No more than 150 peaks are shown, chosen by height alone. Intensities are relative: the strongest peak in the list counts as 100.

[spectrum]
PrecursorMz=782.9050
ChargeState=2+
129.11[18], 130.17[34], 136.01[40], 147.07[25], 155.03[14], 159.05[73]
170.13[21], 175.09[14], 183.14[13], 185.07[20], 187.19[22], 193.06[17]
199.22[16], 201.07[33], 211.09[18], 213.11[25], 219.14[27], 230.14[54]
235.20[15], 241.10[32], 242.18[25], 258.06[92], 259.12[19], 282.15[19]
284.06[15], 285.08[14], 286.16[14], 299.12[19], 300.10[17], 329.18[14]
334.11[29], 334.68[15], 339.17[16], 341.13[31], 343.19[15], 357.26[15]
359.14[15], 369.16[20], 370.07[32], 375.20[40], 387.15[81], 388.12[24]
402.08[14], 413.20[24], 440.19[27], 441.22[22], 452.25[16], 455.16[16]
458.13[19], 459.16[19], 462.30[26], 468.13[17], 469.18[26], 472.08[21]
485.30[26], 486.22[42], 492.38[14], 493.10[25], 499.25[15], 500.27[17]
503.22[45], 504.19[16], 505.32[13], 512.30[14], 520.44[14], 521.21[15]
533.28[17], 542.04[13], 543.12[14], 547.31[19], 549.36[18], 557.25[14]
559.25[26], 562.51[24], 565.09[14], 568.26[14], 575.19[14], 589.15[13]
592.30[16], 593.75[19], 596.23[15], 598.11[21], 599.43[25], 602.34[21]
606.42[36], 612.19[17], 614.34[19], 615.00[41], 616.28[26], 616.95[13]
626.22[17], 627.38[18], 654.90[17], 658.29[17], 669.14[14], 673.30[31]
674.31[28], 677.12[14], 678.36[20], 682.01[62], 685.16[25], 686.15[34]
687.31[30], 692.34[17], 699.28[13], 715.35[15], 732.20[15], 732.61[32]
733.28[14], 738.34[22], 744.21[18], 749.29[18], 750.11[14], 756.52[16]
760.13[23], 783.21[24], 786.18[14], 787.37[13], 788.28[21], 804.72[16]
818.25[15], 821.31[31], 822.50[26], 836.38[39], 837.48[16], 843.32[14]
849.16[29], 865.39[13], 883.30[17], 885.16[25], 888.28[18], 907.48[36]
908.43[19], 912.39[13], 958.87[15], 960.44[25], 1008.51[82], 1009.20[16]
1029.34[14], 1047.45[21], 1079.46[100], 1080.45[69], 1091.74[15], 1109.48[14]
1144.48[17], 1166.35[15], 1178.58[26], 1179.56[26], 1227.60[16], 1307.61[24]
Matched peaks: 147.07 (y1), 375.20 (y3), 503.22 (y4), 616.28 (y5), 673.30 (y6), 836.38 (y7), 907.48 (y8), 1008.51 (y9), 1079.46 (y10), 1178.58 (y11), 1307.61 (y12), 258.06 (b2), 387.15 (b3), 486.22 (b4), 557.25 (b5), 658.29 (b6), 369.16 (b3-18), 468.13 (b4-18), 230.14 (a2), 359.14 (a3), 136.01 (Imm-Y), 388.12 (b3 13C), 504.19 (y4 13C), 837.48 (y7 13C), 908.43 (y8 13C), 1080.45 (y10 13C)
Leading candidate: WAEVATAYGLQVEK
P(correct): 0.99
Calculated mass: 1563.7933 Da | Precursor mass error: +1.4 ppm | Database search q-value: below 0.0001 | Source protein: Serine--glyoxylate transaminase (Tery_3167, Q10ZM9) | Residues: 93-106 | Species: Trichodesmium erythraeum | Precursor neutral mass: 1563.795 Da | Order not shown by the fragments: W1-A2, V12-E13

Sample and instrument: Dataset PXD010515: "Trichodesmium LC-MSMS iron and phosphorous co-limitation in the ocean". Sample from Trichodesmium erythraeum IMS101. Sample details: strain: IMS101. The proteins underwent trypsin digestion. The instrument was Orbitrap Fusion. Fragments were measured at unit resolution, so match them within 0.5 m/z.